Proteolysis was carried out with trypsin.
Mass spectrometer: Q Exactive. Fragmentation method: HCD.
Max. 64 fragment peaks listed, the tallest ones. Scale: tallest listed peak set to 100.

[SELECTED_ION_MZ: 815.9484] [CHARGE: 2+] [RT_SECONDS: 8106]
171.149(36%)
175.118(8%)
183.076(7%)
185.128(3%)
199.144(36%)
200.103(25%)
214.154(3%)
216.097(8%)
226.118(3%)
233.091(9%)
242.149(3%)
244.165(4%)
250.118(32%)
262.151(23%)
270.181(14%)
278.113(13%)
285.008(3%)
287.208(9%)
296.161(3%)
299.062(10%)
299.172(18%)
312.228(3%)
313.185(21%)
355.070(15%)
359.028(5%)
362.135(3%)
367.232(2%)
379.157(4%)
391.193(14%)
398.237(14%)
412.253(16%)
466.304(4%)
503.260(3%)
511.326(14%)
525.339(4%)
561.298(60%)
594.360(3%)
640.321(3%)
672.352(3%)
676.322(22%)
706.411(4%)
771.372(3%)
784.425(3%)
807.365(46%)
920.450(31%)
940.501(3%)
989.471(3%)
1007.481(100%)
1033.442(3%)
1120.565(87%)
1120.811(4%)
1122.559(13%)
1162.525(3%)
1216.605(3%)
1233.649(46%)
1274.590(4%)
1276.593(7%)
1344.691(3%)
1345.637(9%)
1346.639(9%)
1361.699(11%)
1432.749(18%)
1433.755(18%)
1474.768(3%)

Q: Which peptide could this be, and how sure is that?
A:
1. VVAQLLSLM(ox)DGLEAR: 99%

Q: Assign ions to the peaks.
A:
| m/z | ion |
|---|---|
| 171.149 | a2 |
| 175.118 | y1 |
| 199.144 | b2 |
| 200.103 | int AQ |
| 214.154 | int QL-28 |
| 242.149 | int QL |
| 270.181 | b3 |
| 299.172 | int VAQ |
| 313.185 | int AQL |
| 398.237 | b4 |
| 412.253 | int VAQL |
| 511.326 | b5 |
| 672.352 | y12-18^2 |
| 807.365 | y7 |
| 920.450 | y8 |
| 989.471 | y9-18 |
| 1007.481 | y9 |
| 1120.565 | y10 |
| 1233.649 | y11 |
| 1344.691 | y12-17 |
| 1361.699 | y12 |
| 1432.749 | y13 |
| 1433.755 | y13 isotope |

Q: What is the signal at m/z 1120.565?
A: The m/z 1120.565 peak is y10, meaning the last 10 residues (LSLMDGLEAR), charge 1+.